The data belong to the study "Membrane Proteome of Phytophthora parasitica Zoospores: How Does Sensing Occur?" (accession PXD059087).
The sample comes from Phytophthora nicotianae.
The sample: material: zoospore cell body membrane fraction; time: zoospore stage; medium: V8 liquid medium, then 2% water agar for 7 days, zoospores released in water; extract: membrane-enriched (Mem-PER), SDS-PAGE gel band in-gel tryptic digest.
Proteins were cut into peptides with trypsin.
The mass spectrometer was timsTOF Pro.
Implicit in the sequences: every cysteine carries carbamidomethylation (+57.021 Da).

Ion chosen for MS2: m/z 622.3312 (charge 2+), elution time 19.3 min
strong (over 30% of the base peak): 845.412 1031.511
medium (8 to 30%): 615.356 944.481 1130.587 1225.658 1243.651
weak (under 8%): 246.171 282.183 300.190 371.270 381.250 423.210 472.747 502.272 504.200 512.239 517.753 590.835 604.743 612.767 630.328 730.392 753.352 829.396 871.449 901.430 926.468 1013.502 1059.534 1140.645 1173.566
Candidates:
- LVSVN[+0.9840]DIQGAAR (firm, 99%)
Modified residues: deamidation on N5 | Calculated monoisotopic mass: 1242.6568 Da | Explained intensity: 81% | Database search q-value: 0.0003
Peak annotations:
ion	m/z
b3-H2O	282.183
b3	300.190
b4-H2O	381.250
y8++	423.210
y9++	472.747
y5	502.272
y6	615.356
y7	730.392
y8	845.412
y9-H2O	926.468
y9	944.481
y10-H2O	1013.502
y10	1031.511
y11	1130.587